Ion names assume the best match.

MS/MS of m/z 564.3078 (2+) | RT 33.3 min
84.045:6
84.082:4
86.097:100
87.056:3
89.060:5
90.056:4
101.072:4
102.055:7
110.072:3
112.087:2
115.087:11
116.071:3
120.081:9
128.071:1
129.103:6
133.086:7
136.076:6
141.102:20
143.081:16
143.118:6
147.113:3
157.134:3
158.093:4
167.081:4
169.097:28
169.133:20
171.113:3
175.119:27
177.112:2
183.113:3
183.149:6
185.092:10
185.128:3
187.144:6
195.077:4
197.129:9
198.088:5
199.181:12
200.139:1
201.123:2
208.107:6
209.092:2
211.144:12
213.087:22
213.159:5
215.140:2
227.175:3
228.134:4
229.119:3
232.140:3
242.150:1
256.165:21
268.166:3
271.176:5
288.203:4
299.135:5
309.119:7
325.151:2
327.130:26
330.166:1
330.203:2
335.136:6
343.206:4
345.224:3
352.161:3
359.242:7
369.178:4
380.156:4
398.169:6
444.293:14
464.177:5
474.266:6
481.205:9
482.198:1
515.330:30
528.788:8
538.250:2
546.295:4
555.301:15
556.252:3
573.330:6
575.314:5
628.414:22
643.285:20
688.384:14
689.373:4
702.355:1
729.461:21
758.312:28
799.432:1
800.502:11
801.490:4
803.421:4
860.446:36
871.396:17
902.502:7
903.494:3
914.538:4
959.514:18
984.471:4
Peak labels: 86.097 imm L/I; 112.087 imm R-NH3; 141.102 a2; 158.093 y1-NH3; 169.097 b2; 175.119 y1; 268.166 b3; 271.176 y2-NH3; 288.203 y2; 330.166 internal DLT; 359.242 y3; 369.178 internal PVGD; 474.266 y4; 528.788 y10 2+; 555.301 precursor-H2O 2+; 575.314 y5; 803.421 y7; 860.446 y8; 959.514 y9
Shortlist: {"APVGDLTDAIR": 0.99}
Molecular formula: C48H82N14O17
Mass error: +2.5 ppm
Bonds covered: 9 of 10
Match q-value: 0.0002
Protein match: TonB-dependent receptor (MXAN_6911, Q1CX48)
Neutral mass: 1126.601 Da

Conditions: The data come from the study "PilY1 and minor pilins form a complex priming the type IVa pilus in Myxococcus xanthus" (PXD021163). The sample is from Myxococcus xanthus DK 1622. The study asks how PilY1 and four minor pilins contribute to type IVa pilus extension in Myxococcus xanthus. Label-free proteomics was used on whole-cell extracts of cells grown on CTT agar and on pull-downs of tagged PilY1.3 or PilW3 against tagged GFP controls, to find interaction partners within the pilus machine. Sample conditions: strain: DK1622 derivative. enzyme=trypsin. Spectra were acquired on Q Exactive.